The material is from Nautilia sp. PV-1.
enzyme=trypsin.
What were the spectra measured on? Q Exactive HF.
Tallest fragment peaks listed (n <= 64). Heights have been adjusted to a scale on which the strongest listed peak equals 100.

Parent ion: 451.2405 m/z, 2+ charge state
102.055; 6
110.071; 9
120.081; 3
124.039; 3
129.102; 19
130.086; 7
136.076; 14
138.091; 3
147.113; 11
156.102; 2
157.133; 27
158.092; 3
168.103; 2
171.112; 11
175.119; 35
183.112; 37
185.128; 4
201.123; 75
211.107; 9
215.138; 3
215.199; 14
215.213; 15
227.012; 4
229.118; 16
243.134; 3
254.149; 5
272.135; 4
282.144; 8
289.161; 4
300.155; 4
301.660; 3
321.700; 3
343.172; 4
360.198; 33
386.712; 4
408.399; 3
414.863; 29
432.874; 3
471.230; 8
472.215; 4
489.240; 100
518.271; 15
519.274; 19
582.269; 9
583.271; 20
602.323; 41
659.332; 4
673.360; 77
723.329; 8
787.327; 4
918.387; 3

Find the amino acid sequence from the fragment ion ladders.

The precursor sits at m/z 451.2405 with charge 2+, so the neutral mass is 900.466 Da.

y series | from C-terminus | start H2O + H+ (19.018):
y1 175.119: +156.101 = R
y2 289.161: +114.042 = N
y3 360.198: +71.037 = A
y4 489.240: +129.042 = E
y5 602.323: +113.083 = L/I
y6 673.360: +71.037 = A
The gap from the last y ion to the whole peptide (MH+) is 228.11, which corresponds to a gap, perhaps D + L/I, or E + V

b ions: N-terminus first, starting mass one proton (1.007):
b2 229.118: +228.111 = a gap, perhaps D + L/I, or E + V, or M + P
b3 300.155: +71.037 = A

Result: {228.111}ALEANR, incomplete where a mass is shown. L is written for L/I.

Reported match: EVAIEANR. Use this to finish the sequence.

The gap of 228.111 is EV, calculated 228.111.
Whole peptide: calculated 900.466 Da, measured 900.466.

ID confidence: very strong, 99%
Fragment ions:
  175.119 y1
  289.161 y2
  360.198 y3
  489.240 y4
  602.323 y5
  673.360 y6
  229.118 b2
  300.155 b3
  158.092 y1-17
  272.135 y2-17
  343.172 y3-17
  471.230 y4-18
  472.215 y4-17
  211.107 b2-18
  282.144 b3-18
  102.055 a1
  201.123 a2
  157.133 internal AI-28
  171.112 internal VA
  185.128 internal AI
  215.138 internal IE-28
  243.134 internal IE